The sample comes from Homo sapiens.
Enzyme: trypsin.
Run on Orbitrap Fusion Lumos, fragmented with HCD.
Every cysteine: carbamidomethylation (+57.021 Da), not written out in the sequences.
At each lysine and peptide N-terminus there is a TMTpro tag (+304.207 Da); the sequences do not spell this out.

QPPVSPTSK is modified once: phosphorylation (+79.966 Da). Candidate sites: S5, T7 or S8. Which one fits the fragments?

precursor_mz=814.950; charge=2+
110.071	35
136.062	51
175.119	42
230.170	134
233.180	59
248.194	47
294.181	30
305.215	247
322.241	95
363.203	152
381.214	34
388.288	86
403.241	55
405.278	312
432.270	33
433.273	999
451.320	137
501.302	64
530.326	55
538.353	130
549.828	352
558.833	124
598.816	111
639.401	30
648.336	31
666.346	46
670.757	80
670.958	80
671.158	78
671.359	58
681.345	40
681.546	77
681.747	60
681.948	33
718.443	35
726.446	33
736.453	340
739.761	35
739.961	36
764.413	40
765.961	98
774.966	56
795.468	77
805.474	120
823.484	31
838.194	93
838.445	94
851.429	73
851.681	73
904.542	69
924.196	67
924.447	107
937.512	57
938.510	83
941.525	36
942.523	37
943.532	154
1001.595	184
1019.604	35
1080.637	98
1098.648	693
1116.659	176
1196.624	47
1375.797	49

The site is S5: QPPVS(+79.97)PTSK. S5 accounts for y3 at 639.401 and y4 at 736.453, which T7 cannot do. Ion(s) y2 at 538.353, y3 at 639.401 and y4 at 736.453: match for S5, no match for S8.

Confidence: 99%
Peak identities:
ion	m/z
internal PPV	294.181
whole tag	305.215
y5-H3PO4++	403.241
a1	405.278
b1	433.273
y1	451.320
y7-H3PO4++	501.302
b2	530.326
y2	538.353
y8-H3PO4++	549.828
y8++	598.816
y3	639.401
y4-H2O	718.443
b4	726.446
y4	736.453
p-H3PO4++	765.961
b5-H3PO4	795.468
y5-H3PO4	805.474
y6-H3PO4	904.542
y7-H3PO4	1001.595
y8-H3PO4	1098.648
y8	1196.624